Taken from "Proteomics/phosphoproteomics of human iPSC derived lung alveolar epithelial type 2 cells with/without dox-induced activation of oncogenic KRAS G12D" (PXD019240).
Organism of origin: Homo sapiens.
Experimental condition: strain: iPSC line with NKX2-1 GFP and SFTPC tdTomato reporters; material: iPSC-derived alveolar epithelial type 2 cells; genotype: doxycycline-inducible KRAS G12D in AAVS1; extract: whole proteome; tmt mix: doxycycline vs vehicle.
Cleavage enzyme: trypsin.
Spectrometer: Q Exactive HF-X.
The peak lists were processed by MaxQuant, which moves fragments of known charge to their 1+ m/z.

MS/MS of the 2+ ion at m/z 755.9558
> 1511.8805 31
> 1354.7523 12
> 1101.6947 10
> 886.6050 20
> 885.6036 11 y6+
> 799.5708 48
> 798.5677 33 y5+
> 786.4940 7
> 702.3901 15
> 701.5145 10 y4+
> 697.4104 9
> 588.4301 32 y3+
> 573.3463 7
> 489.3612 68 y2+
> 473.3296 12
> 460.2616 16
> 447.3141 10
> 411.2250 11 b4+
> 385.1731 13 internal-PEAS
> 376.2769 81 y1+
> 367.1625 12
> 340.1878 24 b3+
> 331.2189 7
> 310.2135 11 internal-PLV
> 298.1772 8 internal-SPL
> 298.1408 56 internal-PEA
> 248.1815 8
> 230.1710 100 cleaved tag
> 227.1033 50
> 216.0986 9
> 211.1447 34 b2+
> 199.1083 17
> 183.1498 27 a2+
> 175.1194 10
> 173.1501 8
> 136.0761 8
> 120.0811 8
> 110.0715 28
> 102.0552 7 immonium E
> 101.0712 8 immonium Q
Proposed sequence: LPEASQSPLVLK[TMT6plex]
Match confidence: 99%
Next best: nothing close
Chemical formula: C66[13C]4H120N15[15N]O20; Monoisotopic mass: 1509.8969 Da; Share of listed intensity explained: 60%; Cleavages seen: 9 of 11; Source protein: Metastasis-associated protein MTA1 (MTA1, Q13330); Protein positions: 516-527; Species: Homo sapiens; Precursor neutral mass: 1509.897 Da